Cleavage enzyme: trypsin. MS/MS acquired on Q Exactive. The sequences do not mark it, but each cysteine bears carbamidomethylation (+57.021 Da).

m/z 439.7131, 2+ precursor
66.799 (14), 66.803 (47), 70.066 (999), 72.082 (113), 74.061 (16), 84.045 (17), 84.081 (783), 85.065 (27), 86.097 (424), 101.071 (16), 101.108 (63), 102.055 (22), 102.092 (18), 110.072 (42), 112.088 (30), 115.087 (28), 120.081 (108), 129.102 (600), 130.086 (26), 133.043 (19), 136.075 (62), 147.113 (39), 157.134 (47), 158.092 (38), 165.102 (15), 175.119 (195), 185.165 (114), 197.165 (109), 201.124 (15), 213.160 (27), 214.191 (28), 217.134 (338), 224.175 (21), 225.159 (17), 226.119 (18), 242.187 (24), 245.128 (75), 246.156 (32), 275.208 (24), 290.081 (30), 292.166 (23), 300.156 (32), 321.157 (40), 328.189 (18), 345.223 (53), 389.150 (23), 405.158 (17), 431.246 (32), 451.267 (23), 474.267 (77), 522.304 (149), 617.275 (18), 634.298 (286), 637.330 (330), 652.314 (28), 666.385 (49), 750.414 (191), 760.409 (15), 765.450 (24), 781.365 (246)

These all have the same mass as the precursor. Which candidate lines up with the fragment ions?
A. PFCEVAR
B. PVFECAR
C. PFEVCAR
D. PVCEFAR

Final answer: A, PFCEVAR. Number of matched b and y ions: 8 for A, 3 for B, 5 for C and 3 for D.

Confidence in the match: 0.99
Peak labels: immonium P (70.07), immonium V (72.08), immonium E-H2O (84.05), immonium E (102.06), immonium R-NH3 (112.09), immonium F (120.08), immonium C(cam) (133.04), y1-NH3+ (158.09), y1+ (175.12), a2+ (217.13), b2+ (245.13), y2+ (246.16), internal CE (290.08), internal EVA (300.16), y3+ (345.22), internal CEV (389.15), b3+ (405.16), y4+ (474.27), y5-NH3+ (617.28), y5+ (634.30), y6+ (781.37)